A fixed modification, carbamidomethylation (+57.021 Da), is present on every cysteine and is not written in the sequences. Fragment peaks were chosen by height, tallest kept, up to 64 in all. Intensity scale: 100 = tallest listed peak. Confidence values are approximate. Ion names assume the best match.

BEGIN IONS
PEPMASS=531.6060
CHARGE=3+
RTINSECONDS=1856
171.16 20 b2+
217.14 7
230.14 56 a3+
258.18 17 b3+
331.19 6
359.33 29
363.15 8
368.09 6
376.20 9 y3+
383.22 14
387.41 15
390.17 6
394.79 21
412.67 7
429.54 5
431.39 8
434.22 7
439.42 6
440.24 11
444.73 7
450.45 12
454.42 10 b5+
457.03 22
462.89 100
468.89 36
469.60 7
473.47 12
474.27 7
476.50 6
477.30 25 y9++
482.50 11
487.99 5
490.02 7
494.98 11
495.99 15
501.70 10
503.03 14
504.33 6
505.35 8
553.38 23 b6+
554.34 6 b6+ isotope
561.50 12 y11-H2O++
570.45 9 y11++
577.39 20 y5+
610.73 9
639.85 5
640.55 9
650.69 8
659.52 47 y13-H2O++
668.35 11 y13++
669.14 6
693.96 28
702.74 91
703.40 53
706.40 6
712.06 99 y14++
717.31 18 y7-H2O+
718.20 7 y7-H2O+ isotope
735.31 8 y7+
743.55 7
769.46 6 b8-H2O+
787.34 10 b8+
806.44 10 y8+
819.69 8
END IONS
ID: AVSPVVSFAGTNSNSR 0.99
Mods: none
Formula: C67H109N21O24
Cleavages seen: 9 of 15
Precursor neutral mass: 1591.796 Da
Order taken from the database: A1-V2, P4-V5, G10-T11, N12-S13, N14-R16

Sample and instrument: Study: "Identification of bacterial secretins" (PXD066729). The study identifies the proteins forming slime-secreting nozzle structures in gliding myxobacteria and cyanobacteria. Nozzle-enriched fractions from cell envelopes of Myxococcus xanthus and several filamentous cyanobacteria were purified by density gradients and analysed by mass spectrometry to identify PilQ/GspD family secretins. Conditions of this sample: organism: Microcoleus autumnalis (Phormidium autumnale); material: cell envelope. The digestion used trypsin. The fragmentation method was CID, and the measurements were made on LTQ Orbitrap Elite. The fragment scans are low resolution (about ±0.5 m/z).